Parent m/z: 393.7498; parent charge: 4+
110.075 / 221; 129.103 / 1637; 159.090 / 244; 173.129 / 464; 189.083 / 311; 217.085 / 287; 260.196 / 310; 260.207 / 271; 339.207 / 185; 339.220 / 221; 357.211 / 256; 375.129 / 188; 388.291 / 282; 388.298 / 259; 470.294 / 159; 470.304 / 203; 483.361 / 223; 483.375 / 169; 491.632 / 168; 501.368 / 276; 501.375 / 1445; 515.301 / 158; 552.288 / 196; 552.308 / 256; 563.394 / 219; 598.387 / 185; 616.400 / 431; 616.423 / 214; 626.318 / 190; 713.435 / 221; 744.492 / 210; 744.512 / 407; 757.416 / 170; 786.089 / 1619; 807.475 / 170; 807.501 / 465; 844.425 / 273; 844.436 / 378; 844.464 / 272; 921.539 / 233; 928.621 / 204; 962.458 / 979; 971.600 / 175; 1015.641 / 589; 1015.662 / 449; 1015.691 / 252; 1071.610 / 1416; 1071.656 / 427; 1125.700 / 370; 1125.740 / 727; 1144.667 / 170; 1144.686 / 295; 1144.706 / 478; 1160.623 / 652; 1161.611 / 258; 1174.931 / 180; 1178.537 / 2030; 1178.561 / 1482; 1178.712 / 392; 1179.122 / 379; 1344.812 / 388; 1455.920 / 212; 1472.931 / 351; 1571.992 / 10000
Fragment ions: y2 = 260.196; y3 = 388.291; y4 = 501.375; y5 = 616.400; y6 = 744.492; y8 = 928.621; y9 = 1015.641; y9(3+) = 339.220; y10 = 1144.686; y12 = 1344.812; y13 = 1472.931; y13(3+) = 491.632; b10 = 1071.610; b13(2+) = 713.435; y1-H2O = 129.103; y4-H2O = 483.361; y5-H2O = 598.387
Likeliest peptide: VKSLESALKDLKIK
P(correct): 0.99
Competing matches: -
Mods: none
Formula: C71H130N18O21
Backbone bonds with an ion: 11 of 13
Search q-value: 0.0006
Observed mass: 1570.970 Da
Residues whose order the peaks leave open: S3-L4, A7-L8

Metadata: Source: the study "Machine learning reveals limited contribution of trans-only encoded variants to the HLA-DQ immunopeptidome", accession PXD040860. The sample is from Homo sapiens. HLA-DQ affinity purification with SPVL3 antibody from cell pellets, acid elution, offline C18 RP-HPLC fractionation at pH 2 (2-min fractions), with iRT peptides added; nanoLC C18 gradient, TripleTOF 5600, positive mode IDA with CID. Experimental condition: run type: fraction series; strain: IHW09090; material: HLA-homozygous B lymphoblastoid cells; medium: RPMI with 15% fetal bovine serum and sodium pyruvate; extract: HLA-DQ-bound peptides (SPVL3 antibody affinity eluate); fraction: RP-HPLC fraction 22. Enzyme field: none; sample not digested. Note that the instrument was TripleTOF 5600.